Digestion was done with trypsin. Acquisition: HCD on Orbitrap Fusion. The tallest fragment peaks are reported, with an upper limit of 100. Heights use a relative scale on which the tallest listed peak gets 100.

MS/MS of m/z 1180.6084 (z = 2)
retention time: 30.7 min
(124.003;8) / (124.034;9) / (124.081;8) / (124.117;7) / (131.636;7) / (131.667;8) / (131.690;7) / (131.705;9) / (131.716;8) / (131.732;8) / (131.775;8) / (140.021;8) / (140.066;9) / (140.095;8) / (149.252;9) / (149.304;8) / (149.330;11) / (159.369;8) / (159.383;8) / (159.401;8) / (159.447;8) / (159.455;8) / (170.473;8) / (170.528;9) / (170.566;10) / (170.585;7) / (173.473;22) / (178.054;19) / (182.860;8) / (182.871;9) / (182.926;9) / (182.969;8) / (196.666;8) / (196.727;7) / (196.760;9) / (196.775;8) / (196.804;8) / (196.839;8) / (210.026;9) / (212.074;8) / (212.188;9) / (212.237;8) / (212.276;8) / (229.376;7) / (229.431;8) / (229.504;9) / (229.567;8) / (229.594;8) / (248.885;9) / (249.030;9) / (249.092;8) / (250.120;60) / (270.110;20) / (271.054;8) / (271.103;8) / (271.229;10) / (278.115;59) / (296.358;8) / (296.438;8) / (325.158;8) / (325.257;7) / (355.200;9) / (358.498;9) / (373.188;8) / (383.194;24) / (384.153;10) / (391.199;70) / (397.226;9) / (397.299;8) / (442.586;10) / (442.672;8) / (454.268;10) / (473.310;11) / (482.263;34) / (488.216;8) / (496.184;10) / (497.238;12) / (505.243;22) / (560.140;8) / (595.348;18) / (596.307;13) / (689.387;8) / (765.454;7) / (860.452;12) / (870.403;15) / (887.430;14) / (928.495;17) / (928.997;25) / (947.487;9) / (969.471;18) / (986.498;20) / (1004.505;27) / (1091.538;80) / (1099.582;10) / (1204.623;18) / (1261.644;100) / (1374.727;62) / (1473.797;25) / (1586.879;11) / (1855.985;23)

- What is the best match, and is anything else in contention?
  NYLNPGDLVIGISGSGNSENIVK 99%

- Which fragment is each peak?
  {"1261.644": "y13", "1091.538": "y11", "391.199": "b3", "1374.727": "y14", "250.120": "a2", "278.115": "b2", "482.263": "int(PGDLV)", "1004.505": "y10", "928.997": "y19^2+ iso1", "1473.797": "y15", "383.194": "int(PGDL)", "1855.985": "y19", "505.243": "b4", "270.110": "int(PGD)", "986.498": "b9", "595.348": "int(PGDLVI)", "1204.623": "y12", "969.471": "b9-NH3", "928.495": "y19^2+", "870.403": "b8-NH3", "887.430": "b8", "860.452": "y8", "473.310": "y4", "1586.879": "y16", "1099.582": "b10", "384.153": "int(NPGD)", "947.487": "y9", "488.216": "b4-NH3", "689.387": "y6", "373.188": "b3-H2O"}

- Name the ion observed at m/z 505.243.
  Identity of m/z 505.243: b4 - the first 4 residues (NYLN), charge 1+.

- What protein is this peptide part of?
  Similar to phosphoheptose isomerase (gmhA, Q1Q6W1, Kuenenia stuttgartiensis), residues 107 to 129.